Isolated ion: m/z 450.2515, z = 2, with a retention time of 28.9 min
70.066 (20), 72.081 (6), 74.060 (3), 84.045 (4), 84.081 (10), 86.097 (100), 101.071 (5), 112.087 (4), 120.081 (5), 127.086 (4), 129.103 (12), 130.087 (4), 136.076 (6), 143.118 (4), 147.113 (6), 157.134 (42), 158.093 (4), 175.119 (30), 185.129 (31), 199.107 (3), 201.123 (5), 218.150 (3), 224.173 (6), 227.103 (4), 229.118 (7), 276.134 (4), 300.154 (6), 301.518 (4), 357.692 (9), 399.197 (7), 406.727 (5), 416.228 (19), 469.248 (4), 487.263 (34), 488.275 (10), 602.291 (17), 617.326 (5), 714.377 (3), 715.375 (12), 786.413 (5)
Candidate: IALDAPGSR
ID confidence: 0.99
Modifications: none; Formula: C38H66N12O13; Precursor error: +1.4 ppm; Intensity explained: 73%; Residues whose order the peaks leave open: P6-S8
Annotated peaks: 70.066 (immonium P), 86.097 (immonium L/I), 112.087 (immonium R-NH3), 157.134 (a2), 158.093 (y1-NH3), 175.119 (y1), 185.129 (b2), 201.123 (int(LD-CO)), 229.118 (int(LD)), 300.154 (int(ALD)), 399.197 (y4-NH3), 416.228 (y4), 469.248 (y5-H2O), 487.263 (y5), 602.291 (y6), 715.375 (y7), 786.413 (y8)

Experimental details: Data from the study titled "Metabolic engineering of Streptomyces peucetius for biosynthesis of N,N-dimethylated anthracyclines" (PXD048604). Material from Streptomyces peucetius subsp. caesius was analysed. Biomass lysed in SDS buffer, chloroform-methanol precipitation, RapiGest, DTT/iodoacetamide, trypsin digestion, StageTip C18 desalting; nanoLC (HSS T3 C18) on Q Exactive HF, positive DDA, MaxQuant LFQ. For digestion, trypsin was used. The spectra come from Q Exactive HF, and fragmentation was by HCD.